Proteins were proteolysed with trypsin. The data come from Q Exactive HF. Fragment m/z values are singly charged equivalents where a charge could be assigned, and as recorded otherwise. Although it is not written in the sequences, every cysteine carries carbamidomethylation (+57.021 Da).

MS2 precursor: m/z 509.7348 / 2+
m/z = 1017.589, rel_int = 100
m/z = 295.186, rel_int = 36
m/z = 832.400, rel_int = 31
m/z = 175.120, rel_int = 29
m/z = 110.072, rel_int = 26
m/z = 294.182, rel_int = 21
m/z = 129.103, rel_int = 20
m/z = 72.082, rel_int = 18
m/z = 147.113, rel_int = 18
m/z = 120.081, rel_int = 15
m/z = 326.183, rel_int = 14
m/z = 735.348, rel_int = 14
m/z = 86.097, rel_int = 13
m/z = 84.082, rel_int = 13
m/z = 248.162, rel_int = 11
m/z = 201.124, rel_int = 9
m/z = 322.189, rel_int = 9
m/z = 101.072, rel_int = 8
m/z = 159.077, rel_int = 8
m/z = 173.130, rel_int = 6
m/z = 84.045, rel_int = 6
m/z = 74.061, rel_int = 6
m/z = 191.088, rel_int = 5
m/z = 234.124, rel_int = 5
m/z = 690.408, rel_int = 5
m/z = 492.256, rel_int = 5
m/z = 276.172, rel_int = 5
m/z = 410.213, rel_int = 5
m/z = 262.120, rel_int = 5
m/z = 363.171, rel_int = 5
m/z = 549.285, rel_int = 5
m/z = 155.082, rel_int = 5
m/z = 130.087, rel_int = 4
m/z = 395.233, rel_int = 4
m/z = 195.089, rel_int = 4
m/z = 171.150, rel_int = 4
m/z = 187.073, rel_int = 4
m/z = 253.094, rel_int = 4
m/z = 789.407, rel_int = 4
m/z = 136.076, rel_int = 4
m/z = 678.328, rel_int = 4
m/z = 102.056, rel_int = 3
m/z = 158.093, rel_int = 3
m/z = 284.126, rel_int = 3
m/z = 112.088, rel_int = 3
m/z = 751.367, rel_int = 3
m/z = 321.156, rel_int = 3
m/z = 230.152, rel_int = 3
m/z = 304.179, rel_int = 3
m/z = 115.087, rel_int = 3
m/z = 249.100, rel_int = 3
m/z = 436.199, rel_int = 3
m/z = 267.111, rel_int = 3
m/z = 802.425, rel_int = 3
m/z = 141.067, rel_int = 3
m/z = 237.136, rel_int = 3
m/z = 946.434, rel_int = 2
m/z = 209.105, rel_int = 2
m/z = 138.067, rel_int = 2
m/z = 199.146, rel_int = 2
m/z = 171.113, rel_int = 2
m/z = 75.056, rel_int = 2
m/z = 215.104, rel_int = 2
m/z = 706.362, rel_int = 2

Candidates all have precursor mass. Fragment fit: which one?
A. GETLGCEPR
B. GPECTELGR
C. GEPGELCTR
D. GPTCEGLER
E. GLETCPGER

C. b and y ions matched: 3 for A, 4 for B, 8 for C, 2 for D and 2 for E.

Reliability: very high, 99%
Assigned peaks:
74.061: T immonium
84.045: E-18 immonium
86.097: L/I immonium
102.056: E immonium
112.088: R-17 immonium
158.093: y1-17
159.077: a2
175.120: y1
187.073: b2
276.172: y2
284.126: b3
436.199: y3
549.285: y4
678.328: y5
735.348: y6
832.400: y7